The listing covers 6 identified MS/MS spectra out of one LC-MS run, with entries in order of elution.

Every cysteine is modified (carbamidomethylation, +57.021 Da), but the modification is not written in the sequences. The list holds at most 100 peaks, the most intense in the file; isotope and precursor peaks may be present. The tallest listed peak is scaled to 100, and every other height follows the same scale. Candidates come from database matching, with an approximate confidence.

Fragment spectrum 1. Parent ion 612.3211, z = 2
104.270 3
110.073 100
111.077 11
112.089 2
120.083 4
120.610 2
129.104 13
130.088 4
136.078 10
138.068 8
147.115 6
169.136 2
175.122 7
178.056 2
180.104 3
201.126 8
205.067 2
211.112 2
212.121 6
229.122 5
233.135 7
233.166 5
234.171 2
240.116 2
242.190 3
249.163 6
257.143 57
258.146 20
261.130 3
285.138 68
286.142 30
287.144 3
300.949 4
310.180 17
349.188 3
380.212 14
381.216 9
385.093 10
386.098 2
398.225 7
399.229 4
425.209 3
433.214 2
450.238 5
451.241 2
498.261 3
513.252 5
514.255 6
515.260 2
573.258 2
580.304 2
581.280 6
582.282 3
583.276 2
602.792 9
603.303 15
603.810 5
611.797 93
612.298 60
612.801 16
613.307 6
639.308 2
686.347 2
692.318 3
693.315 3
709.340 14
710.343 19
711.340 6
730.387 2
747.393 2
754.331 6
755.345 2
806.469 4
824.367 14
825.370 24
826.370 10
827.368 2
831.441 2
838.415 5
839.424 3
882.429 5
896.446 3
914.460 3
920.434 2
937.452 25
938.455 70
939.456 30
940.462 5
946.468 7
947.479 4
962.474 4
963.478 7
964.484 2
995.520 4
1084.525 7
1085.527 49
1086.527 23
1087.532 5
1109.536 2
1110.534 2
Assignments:
y1-H2O	129.104
y1-NH3	130.088
Imm-Y	136.078
y1	147.115
a2	201.126
b2-H2O	211.112
b2	229.122
y2	310.180
y3	425.209
y8 2+	498.261
y5	639.308
y6	754.331
y7	882.429
b8-H2O	896.446
b8	914.460
y8	995.520
Match: EVLKDVDDYK
Confidence: 90%
Error: +15.9 ppm
Backbone bonds with an ion: 7 of 9
Order taken from the database: E1-V2, V6-D7
Likely co-fragmented peptide: HFIDQMTSSR [z=2] - y1 175.122, b2 285.138, y3 349.188, b3 398.225, y4 450.238, b4 513.252, y5 581.280, y6 709.340, y7 824.367, y8 937.452, y9 1084.525

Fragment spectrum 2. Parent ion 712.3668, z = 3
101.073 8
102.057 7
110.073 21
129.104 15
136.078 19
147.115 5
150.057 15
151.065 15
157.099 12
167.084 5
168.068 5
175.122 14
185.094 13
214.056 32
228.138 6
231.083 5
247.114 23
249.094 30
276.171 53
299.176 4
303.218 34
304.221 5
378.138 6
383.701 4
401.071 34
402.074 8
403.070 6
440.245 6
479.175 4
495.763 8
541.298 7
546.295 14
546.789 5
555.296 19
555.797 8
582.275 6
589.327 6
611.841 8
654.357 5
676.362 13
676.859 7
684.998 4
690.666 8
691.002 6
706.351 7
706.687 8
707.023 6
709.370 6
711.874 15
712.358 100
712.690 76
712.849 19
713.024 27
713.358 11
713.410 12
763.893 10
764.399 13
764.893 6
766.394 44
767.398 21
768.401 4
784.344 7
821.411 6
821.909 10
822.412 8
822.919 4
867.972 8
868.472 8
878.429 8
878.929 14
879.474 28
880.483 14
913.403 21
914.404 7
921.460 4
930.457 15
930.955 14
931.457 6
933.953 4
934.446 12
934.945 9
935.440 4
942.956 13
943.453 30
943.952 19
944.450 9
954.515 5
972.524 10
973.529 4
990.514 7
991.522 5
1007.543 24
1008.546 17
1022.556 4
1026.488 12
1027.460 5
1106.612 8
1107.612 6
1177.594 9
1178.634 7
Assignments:
a1	102.057
Imm-H	110.073
Imm-Y	136.078
y1	175.122
y2	276.171
b10-H2O 2+	546.295
b10 2+	555.296
b10 2+ M+1	555.797
y9 2+	582.275
b11 2+	611.841
b12 2+	676.362
b12 2+ M+1	676.859
p-H2O 3+	706.351
p-H2O 3+ M+1	706.687
p-H2O 3+ M+2	707.023
p 3+	712.358
p 3+ M+1	712.690
p 3+ M+2	713.024
p 3+ M+3	713.358
y7	913.403
y7 M+1	914.404
b16 2+	930.457
b16 2+ M+1	930.955
b16 2+ M+2	931.457
b9-H2O	954.515
b9	972.524
b9 M+1	973.529
y8	1026.488
Match: ERGITINTSHIEYETDTR
Confidence: 90%
Error: +23.2 ppm
Backbone bonds with an ion: 6 of 17
Order taken from the database: E1-S9, Y13-D16

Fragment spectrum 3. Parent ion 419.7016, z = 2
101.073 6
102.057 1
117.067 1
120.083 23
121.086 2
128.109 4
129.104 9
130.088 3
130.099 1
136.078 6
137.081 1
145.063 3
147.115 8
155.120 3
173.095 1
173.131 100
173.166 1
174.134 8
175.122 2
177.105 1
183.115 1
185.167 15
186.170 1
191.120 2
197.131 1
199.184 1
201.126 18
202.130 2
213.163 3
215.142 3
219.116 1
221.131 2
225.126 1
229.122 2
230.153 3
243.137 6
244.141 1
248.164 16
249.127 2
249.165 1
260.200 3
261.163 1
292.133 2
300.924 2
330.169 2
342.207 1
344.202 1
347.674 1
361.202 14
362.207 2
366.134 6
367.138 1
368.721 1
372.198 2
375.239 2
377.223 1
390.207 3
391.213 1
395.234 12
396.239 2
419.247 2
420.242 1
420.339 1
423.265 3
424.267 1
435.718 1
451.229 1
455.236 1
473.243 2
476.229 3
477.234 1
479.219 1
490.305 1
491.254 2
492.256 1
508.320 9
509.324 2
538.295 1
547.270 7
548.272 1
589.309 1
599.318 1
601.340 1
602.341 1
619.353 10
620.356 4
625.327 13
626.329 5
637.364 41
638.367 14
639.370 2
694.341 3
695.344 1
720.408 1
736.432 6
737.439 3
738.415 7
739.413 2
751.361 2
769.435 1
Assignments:
a2	117.067
Imm-F	120.083
Imm-F M+1	121.086
b2	145.063
y1	175.122
b3	292.133
y5 2+	347.674
y2	361.202
y2 M+1	362.207
y3	476.229
y3 M+1	477.234
y4	547.270
y4 M+1	548.272
y5	694.341
y5 M+1	695.344
y6	751.361
Match: SGFADWR
Confidence: 90%
Error: +13.9 ppm
Backbone bonds with an ion: 6 of 6
Order taken from the database: none
Likely co-fragmented peptide: TVELFTK [z=2] - y1 147.115, b2 201.126, y2 248.164, b3 330.169, y3 395.234, y4 508.320, y5 637.364, y6 736.432

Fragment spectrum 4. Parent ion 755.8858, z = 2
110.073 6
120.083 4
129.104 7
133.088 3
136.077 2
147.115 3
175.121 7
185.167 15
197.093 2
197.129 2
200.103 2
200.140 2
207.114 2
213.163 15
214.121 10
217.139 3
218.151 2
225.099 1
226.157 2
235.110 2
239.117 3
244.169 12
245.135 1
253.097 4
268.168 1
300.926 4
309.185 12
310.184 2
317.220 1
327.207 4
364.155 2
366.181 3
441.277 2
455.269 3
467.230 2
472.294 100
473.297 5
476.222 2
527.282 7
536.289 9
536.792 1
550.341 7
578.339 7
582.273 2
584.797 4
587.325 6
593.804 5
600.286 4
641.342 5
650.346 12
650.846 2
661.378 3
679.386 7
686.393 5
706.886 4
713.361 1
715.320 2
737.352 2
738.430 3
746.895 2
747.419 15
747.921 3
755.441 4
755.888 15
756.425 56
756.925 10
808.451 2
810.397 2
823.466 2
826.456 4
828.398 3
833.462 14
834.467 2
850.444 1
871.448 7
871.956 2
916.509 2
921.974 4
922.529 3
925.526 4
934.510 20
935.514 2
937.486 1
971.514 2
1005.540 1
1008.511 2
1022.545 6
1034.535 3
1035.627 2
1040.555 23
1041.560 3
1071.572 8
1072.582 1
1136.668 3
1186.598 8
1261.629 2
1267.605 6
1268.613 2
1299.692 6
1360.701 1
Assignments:
Imm-F	120.083
y1-H2O	129.104
y1	147.115
a2	207.114
y2-H2O	226.157
b2	235.110
y2	244.169
b3	364.155
y6 2+	366.181
y6-H2O	713.361
p 2+	755.888
y9	1034.535
b11	1267.605
b11 M+1	1268.613
Match: SFELGVFKEDDPK
Confidence: 90%
Error: +14.5 ppm
Backbone bonds with an ion: 6 of 12
Order taken from the database: S1-F2, G5-F7, K8-D11
Likely co-fragmented peptide: VILDHTFVDPSLR [z=2] - y1 175.121, b2 213.163, b4 441.277, y4 472.294, b5 578.339, y5 587.325, b6 679.386, y6 686.393, b7 826.456, y7 833.462, b8 925.526, y8 934.510, b9 1040.555, y9 1071.572, y10 1186.598, y11 1299.692

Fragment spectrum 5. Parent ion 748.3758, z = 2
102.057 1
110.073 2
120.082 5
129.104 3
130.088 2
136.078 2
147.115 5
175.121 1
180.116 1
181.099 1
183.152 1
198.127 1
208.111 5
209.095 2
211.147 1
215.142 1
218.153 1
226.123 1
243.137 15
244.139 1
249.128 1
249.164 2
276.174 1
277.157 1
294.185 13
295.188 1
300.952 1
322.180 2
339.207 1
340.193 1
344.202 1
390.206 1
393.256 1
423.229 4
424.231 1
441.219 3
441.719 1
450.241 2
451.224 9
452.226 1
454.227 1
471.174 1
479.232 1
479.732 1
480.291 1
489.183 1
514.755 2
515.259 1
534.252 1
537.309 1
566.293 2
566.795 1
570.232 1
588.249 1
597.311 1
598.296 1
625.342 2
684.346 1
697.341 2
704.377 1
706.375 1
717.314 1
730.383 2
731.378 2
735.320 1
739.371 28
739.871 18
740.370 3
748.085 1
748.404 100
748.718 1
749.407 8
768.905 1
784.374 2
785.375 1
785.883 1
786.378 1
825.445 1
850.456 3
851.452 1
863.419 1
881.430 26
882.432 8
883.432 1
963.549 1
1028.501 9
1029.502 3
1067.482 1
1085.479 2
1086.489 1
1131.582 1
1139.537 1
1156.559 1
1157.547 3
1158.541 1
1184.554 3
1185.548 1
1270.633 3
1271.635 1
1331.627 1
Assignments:
Imm-E	102.057
Imm-F	120.082
y1-H2O	129.104
y1-NH3	130.088
y1	147.115
int PL-CO	183.152
a2	198.127
b2-H2O	208.111
b2-NH3	209.095
int PL	211.147
int LE-CO	215.142
b2	226.123
int LE	243.137
int LE M+1	244.139
y2-H2O	276.174
y2-NH3	277.157
y2	294.185
y2 M+1	295.188
b3-NH3	322.180
b3	339.207
int PLE	340.193
int LEF	390.206
y3	393.256
y8 2+	441.219
y8 2+ M+1	441.719
b4-H2O	450.241
b4-NH3	451.224
b4-NH3 M+1	452.226
y4	480.291
int PSCGS	489.183
y9 2+	514.755
y9 2+ M+1	515.259
y5	537.309
int PSCGSV	588.249
b5-H2O	597.311
b5-NH3	598.296
y12 2+	684.346
y6	697.341
p-H2O 2+	739.371
p-H2O 2+ M+1	739.871
p-H2O 2+ M+2	740.370
y7	784.374
y7 M+1	785.375
y7 M+2	786.378
y8-H2O	863.419
y8	881.430
y8 M+1	882.432
y8 M+2	883.432
y9	1028.501
y9 M+1	1029.502
b10-H2O	1085.479
b10-H2O M+1	1086.489
y10-H2O	1139.537
y10	1157.547
y10 M+1	1158.541
b11-H2O	1184.554
b11-H2O M+1	1185.548
y11	1270.633
y11 M+1	1271.635
b12-H2O	1331.627
Match: QPLEFPSCGSVFK
Confidence: 99%
Error: +12.9 ppm
Backbone bonds with an ion: 12 of 12
Order taken from the database: none

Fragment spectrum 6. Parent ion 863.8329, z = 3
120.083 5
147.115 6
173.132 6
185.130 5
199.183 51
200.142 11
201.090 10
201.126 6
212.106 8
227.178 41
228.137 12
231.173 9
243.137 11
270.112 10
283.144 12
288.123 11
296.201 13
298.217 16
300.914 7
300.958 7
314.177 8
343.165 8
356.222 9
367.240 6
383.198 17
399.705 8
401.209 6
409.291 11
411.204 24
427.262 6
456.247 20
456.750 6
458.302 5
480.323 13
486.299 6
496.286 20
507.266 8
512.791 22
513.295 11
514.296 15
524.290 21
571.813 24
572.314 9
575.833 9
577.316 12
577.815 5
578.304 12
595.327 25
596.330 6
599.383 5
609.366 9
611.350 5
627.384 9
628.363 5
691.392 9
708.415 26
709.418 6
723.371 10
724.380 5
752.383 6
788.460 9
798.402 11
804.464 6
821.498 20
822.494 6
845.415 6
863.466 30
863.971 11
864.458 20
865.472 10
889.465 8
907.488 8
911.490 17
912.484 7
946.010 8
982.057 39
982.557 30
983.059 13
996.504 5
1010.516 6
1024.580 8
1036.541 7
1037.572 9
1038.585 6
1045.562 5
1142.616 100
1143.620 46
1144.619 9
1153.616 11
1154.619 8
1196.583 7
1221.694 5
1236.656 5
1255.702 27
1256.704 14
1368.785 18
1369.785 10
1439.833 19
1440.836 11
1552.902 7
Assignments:
Imm-F	120.083
y1	147.115
a2	199.183
b2	227.178
int AES-H2O	270.112
int PNA	283.144
int AES	288.123
b3	298.217
int IAE	314.177
int IAES	401.209
int PNAQ	411.204
b4	427.262
a5	486.299
b5-H2O	496.286
b5	514.296
int PNAQL	524.290
y10 2+	571.813
y10 2+ M+1	572.314
int PNAQLA	595.327
int PNAQLA M+1	596.330
a6	599.383
b6-H2O	609.366
b6	627.384
y11 2+	628.363
y6	788.460
y18 2+	982.057
y18 2+ M+1	982.557
y18 2+ M+2	983.059
b10	1037.572
b10 M+1	1038.585
y9	1045.562
y10	1142.616
y10 M+1	1143.620
y10 M+2	1144.619
b12	1221.694
y11	1255.702
y11 M+1	1256.704
y12	1368.785
y12 M+1	1369.785
y13	1439.833
y13 M+1	1440.836
y14	1552.902
Match: LIAESIPNAQLAIIPAADHFLIMK
Confidence: 99%
Error: +14.2 ppm
Backbone bonds with an ion: 13 of 23
Order taken from the database: P7-Q10, A16-D18, H19-M23

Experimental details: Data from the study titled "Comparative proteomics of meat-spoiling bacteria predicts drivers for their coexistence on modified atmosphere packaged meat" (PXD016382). Sample conditions: material: bacterial cells; medium: meat simulation medium; time: exponential growth phase. The peptides result from digestion with trypsin. Acquisition details: instrument Q Exactive HF-X, fragmentation HCD.